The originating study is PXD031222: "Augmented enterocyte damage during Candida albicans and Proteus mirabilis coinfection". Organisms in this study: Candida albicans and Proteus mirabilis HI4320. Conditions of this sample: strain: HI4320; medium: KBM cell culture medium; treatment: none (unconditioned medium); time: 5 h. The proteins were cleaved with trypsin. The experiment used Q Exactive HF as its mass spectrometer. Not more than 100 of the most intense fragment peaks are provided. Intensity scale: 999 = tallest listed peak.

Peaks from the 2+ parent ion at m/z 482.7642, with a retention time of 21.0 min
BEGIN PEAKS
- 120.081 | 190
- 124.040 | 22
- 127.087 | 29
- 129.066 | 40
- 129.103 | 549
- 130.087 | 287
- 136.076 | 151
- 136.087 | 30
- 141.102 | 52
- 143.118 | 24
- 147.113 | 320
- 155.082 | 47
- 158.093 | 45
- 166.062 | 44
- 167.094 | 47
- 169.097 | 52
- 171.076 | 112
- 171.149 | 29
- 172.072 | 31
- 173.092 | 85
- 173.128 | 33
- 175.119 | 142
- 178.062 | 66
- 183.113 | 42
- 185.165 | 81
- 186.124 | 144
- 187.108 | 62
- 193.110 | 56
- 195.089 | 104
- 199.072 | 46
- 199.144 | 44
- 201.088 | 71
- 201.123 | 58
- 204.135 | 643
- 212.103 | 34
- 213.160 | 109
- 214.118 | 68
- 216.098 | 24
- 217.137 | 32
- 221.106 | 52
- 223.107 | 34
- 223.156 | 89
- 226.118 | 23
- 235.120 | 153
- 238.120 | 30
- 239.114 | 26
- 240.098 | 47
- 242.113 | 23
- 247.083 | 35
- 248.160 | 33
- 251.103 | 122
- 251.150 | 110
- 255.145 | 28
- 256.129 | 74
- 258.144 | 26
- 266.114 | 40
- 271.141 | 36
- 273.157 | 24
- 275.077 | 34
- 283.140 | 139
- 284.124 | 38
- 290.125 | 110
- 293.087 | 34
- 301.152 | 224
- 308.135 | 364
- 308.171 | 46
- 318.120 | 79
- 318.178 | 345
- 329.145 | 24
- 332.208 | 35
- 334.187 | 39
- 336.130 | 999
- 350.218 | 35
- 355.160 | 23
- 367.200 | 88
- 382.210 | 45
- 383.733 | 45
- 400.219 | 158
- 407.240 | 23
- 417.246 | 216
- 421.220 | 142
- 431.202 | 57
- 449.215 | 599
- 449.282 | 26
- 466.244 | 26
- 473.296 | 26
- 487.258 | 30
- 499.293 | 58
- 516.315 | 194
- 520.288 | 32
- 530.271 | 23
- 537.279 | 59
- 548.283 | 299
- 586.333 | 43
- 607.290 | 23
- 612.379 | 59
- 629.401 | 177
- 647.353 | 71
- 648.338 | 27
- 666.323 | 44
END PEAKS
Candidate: [+26.0157]-DGHLVVNGK (very likely)
Precursor error: +0.1 ppm
Intensity explained: 70%
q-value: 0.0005
Source protein: Glyceraldehyde-3-phosphate dehydrogenase (gapA, B4EXT7)
Protein's organism: Proteus mirabilis
Measured neutral mass: 963.514 Da
Order not shown by the fragments: D1-G2
Explained peaks: 129.103 y1-H2O | 130.087 y1-NH3 | 147.113 y1 | 167.094 GH-CO internal | 171.076 a2 | 171.149 VV-CO internal | 172.072 NG internal | 185.165 LV-CO internal | 186.124 y2-H2O | 187.108 y2-NH3 | 195.089 GH internal | 199.072 b2 | 199.144 VV internal | 204.135 y2 | 213.160 LV internal | 214.118 VN internal | 223.156 HL-CO internal | 251.150 HL internal | 271.141 VNG internal | 301.152 y3-NH3 | 308.135 a3 | 308.171 GHL internal | 318.120 b3-H2O | 318.178 y3 | 336.130 b3 | 350.218 HLV internal | 383.733 y7 2+ | 400.219 y4-NH3 | 407.240 GHLV internal | 417.246 y4 | 421.220 a4 | 431.202 b4-H2O | 449.215 b4 | 499.293 y5-NH3 | 516.315 y5 | 520.288 a5 | 530.271 b5-H2O | 548.283 b5 | 629.401 y6 | 647.353 b6